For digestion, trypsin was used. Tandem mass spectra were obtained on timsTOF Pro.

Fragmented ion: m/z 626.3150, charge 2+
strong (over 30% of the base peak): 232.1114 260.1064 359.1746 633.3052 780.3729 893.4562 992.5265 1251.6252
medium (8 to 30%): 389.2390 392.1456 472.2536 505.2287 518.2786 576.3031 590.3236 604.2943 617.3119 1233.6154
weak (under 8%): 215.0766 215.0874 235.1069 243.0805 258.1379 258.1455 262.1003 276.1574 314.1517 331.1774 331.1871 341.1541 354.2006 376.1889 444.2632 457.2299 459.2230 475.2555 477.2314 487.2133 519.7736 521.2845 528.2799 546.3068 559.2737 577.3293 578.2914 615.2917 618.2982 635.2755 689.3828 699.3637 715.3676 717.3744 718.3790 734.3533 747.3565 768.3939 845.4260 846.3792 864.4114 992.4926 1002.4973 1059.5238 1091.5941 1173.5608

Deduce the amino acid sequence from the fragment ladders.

Since the precursor at m/z 626.3150 has charge 2+, its neutral mass is 1250.615 Da.

y-ion series, C-terminus onward, starting at 19.018 (water plus a proton):
y2 276.1574: +257.1396 = possibly E + K, or R + T
y3 389.2390: +113.0816 = L/I
y4 518.2786: +129.0396 = E
y5 633.3052: +115.0266 = D
y6 780.3729: +147.0677 = F
y7 893.4562: +113.0833 = L/I
y8 992.5265: +99.0703 = V
y9 1091.5941: +99.0676 = V
Interval from the last y ion to the full peptide (MH+): 160.03 = C(+57.02)

The b ions, taken from the N-terminus, build up from a proton (1.007):
b2 260.1064: +259.0991 = possibly C(+57.02) + V, or M + Q
b3 359.1746: +99.0682 = V
b4 472.2536: +113.0790 = L/I
b6 734.3533: +262.0997 = possibly D + F, or M + M

Partial sequence: C(+57.02)VVLFDEL<gap 257.1396>. Mass does not tell L from I, so L stands for either.

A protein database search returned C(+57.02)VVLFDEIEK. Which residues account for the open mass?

257.1396 = EK (calculated 257.138)
The peptide's calculated mass is 1250.622 Da.

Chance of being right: 0.99
What each peak is: 232.1114: a2, 258.1455: y2-H2O, 260.1064: b2, 276.1574: y2, 331.1774: a3, 359.1746: b3, 389.2390: y3, 392.1456: int. FDE, 444.2632: a4, 472.2536: b4, 475.2555: int. VLFD, 505.2287: int. LFDE, 518.2786: y4, 546.3068: y9++, 615.2917: y5-H2O, 617.3119: precursor-H2O++, 633.3052: y5, 734.3533: b6, 780.3729: y6, 893.4562: y7, 992.5265: y8, 1091.5941: y9, 1251.6252: precursor